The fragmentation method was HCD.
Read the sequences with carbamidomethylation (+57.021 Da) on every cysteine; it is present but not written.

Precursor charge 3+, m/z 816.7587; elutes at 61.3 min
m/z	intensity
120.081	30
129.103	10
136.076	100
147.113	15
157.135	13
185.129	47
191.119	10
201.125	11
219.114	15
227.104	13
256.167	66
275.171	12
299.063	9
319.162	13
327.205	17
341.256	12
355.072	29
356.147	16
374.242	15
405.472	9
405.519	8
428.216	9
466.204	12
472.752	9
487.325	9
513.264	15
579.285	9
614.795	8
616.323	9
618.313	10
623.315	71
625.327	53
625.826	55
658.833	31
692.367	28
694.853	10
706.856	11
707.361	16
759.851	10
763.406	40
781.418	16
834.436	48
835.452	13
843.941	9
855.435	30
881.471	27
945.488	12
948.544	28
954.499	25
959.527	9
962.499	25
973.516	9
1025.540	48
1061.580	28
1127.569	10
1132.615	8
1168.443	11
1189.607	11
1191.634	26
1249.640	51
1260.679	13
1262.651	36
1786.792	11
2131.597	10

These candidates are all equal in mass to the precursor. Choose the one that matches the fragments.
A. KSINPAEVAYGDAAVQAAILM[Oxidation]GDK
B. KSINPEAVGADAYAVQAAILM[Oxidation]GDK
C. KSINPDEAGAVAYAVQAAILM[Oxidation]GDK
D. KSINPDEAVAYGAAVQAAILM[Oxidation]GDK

Best fit: D
Counting the matched b and y ions gives 12 for A, 11 for B, 13 for C and 18 for D.

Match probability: 99%
Peaks accounted for:
| m/z | ion |
|---|---|
| 129.103 | y1-H2O |
| 136.076 | Imm-Y |
| 147.113 | y1 |
| 157.135 | int. AI-CO |
| 185.129 | int. AI |
| 201.125 | int. SI |
| 256.167 | int. AAI |
| 319.162 | y3 |
| 428.216 | b8(2+) |
| 466.204 | y4 |
| 472.752 | y9-H2O(2+) |
| 513.264 | b10(2+) |
| 579.285 | y5 |
| 614.795 | b12-NH3(2+) |
| 623.315 | b12(2+) |
| 658.833 | b13(2+) |
| 692.367 | y6 |
| 763.406 | y7 |
| 834.436 | y8 |
| 855.435 | b8 |
| 945.488 | y9-NH3 |
| 954.499 | b9 |
| 962.499 | y9 |
| 1025.540 | b10 |
| 1061.580 | y10 |
| 1132.615 | y11 |
| 1260.679 | y13 |